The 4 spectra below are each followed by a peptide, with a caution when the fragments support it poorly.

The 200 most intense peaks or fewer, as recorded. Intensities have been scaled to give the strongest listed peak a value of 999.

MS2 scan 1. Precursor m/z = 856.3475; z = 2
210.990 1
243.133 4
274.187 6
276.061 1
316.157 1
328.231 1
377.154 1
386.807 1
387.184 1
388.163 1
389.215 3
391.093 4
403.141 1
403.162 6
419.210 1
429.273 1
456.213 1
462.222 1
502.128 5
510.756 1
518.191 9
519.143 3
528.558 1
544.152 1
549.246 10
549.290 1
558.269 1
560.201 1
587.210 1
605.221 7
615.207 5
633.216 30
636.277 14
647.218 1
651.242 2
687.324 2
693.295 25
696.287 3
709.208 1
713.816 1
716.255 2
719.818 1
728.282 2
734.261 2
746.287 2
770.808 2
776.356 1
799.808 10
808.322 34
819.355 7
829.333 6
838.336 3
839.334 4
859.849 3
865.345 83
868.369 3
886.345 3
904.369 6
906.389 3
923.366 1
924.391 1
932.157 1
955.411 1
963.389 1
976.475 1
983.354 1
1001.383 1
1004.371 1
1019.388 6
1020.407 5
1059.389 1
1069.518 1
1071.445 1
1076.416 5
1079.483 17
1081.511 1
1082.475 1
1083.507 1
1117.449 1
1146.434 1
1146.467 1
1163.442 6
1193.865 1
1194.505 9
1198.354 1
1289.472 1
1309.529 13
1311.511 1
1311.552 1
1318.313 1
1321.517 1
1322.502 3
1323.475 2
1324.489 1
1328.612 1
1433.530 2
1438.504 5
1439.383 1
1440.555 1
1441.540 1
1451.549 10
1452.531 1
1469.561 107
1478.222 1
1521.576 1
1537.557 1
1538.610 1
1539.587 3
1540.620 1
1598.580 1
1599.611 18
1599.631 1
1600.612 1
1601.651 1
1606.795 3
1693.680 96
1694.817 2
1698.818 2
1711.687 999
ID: IEC[Carbamidomethyl]DDK[hydroxyisobutyryl]GDGSC[Carbamidomethyl]DVR (prob. 0.90)
PTMs: carbamidomethylation on C3, hydroxyisobutyrylation on K6 and carbamidomethylation on C11
Error: -1.2 ppm
Explained intensity: 86%
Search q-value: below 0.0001
Stretches of unproven order: V13-R14
Assigned peaks: 274.19 (y2), 389.22 (y3), 549.25 (y4), 636.28 (y5), 693.30 (y6), 808.32 (y7), 865.35 (y8), 1079.48 (y9), 1194.51 (y10), 1309.53 (y11), 1469.56 (y12), 799.81 (y13++), 243.13 (b2), 403.16 (b3), 518.19 (b4), 633.22 (b5), 904.37 (b7), 1019.39 (b8), 1076.42 (b9), 1163.44 (b10), 1323.48 (b11), 1438.50 (b12), 1451.55 (y12-H2O), 1452.53 (y12-NH3), 615.21 (b5-H2O), 829.33 (b6-H2O), 1001.38 (b8-H2O), 1059.39 (b9-NH3), 605.22 (a5), 1711.69 (prec), 387.18 (int DK[hydroxyisobutyryl]G), 391.09 (int C[Carbamidomethyl]DD), 1324.49 (b11 iso1)

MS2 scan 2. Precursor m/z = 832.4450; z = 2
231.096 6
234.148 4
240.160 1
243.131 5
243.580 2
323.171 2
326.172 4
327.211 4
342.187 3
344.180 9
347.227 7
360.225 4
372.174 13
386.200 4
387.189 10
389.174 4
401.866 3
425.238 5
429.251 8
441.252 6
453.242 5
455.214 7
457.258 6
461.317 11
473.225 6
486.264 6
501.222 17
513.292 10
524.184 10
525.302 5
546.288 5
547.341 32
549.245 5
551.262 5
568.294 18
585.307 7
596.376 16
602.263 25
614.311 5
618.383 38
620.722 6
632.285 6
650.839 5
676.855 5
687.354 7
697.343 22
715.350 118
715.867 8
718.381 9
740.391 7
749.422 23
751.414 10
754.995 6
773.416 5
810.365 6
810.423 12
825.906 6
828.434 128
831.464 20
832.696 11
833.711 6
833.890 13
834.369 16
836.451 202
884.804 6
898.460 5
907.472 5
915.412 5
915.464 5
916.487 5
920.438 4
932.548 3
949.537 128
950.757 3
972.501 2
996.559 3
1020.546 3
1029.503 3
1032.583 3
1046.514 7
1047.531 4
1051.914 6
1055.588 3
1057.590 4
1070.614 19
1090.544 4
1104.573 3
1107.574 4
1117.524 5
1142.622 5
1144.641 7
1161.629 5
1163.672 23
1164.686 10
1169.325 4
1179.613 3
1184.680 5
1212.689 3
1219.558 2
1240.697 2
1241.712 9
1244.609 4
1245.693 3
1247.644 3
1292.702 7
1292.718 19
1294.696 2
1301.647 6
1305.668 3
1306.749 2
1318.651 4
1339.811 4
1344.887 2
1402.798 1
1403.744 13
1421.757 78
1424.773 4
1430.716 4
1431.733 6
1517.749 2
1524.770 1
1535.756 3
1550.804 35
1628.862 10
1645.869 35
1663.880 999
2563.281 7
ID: IEEEK[hydroxyisobutyryl]ISMASLLSK (prob. 0.90)
PTMs: hydroxyisobutyrylation on K5
Error: +0.3 ppm
Explained intensity: 77%
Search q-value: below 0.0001
From protein: Solute carrier family 12 member 1 (Slc12a1, P55014)
Protein's organism: Mus musculus
Stretches of unproven order: S10-L11
Assigned peaks: 234.15 (y2), 347.23 (y3), 547.34 (y5), 618.38 (y6), 749.42 (y7), 836.45 (y8), 949.54 (y9), 1163.67 (y10), 1292.72 (y11), 1421.76 (y12), 1550.80 (y13), 243.13 (b2), 372.17 (b3), 501.22 (b4), 715.35 (b5), 828.43 (b6), 915.46 (b7), 1046.51 (b8), 1117.52 (b9), 715.87 (b12++), 1517.75 (b13), 1403.74 (y12-H2O), 697.34 (b5-H2O), 810.42 (b6-H2O), 344.18 (a3), 473.23 (a4), 687.35 (a5), 1663.88 (prec), 602.26 (int EEEK[hydroxyisobutyryl])

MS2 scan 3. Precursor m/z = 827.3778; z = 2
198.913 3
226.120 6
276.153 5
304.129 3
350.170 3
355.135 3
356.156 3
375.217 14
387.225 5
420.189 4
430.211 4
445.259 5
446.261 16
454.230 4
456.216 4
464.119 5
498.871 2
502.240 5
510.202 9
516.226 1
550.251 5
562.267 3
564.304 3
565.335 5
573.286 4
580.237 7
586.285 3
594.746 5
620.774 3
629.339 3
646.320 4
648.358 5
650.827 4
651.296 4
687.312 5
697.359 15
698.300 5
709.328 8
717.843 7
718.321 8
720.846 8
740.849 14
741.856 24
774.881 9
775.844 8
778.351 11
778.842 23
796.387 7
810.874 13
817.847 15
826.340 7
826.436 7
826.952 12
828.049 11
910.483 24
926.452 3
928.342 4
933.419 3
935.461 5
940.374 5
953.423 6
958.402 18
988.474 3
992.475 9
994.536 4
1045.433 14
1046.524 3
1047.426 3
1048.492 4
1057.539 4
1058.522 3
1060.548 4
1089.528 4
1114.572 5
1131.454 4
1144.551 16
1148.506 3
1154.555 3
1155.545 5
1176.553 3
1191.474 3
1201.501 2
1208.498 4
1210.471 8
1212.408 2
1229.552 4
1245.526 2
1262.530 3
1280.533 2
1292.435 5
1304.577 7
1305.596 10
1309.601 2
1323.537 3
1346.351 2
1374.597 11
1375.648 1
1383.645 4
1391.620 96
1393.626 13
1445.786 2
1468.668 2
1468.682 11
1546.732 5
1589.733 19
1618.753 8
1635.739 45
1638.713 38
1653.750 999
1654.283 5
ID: VYSC[Carbamidomethyl]SM[Oxidation]K[hydroxyisobutyryl]SYALDK (prob. 0.40)
Assigned peaks: 446.26 (y4), 910.48 (y7), 1144.55 (y9), 1304.58 (y10), 1391.62 (y11), 350.17 (b3), 510.20 (b4), 958.40 (b7), 1045.43 (b8), 1208.50 (b9), 687.31 (y11-H2O++), 1191.47 (b9-NH3), 1374.60 (b11-H2O), 1653.75 (prec)

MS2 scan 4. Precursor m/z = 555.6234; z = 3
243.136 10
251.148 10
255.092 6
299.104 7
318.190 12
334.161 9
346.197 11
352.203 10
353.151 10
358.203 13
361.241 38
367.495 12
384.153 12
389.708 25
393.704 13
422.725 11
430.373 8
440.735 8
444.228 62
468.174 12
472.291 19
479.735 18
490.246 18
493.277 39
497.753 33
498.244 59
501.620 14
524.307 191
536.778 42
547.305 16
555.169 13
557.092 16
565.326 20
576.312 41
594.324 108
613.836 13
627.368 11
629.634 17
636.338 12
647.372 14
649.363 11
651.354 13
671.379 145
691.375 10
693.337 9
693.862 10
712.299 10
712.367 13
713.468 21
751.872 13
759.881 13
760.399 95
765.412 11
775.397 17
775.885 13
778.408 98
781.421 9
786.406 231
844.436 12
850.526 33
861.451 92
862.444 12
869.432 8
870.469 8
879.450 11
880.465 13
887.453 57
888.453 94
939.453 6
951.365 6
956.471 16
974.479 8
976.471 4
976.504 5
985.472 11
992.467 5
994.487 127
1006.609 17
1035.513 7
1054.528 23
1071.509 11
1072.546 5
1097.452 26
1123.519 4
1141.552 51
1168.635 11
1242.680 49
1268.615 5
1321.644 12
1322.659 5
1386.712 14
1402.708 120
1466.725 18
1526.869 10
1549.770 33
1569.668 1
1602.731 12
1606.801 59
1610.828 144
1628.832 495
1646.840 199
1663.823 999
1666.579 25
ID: EIHLTPSTDFYK[hydroxyisobutyryl]K (prob. 0.90)
PTMs: hydroxyisobutyrylation on K12
Error: +1.6 ppm
Explained intensity: 33%
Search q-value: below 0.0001
From protein: Protein transport protein Sec24A (Sec24a, Q3U2P1)
Protein's organism: Mus musculus
Stretches of unproven order: E1-I2, H3-L4
Assigned peaks: 361.24 (y2), 524.31 (y3), 671.38 (y4), 786.41 (y5), 393.70 (y5++), 887.45 (y6), 444.23 (y6++), 974.48 (y7), 243.14 (b2), 493.28 (b4), 594.32 (b5), 691.38 (b6), 346.20 (b6++), 778.41 (b7), 389.71 (b7++), 879.45 (b8), 994.49 (b9), 497.75 (b9++), 1141.55 (b10), 759.88 (b12++), 869.43 (y6-H2O), 956.47 (y7-H2O), 576.31 (b5-H2O), 760.40 (b7-H2O), 861.45 (b8-H2O), 976.47 (b9-H2O), 352.20 (a3)

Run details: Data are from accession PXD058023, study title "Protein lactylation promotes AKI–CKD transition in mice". The origin of the sample is Mus musculus. The digest was prepared with trypsin. Spectrometer: timsTOF Pro. Multiply charged fragments may be listed at their singly charged m/z, since the data were charge-deconvoluted.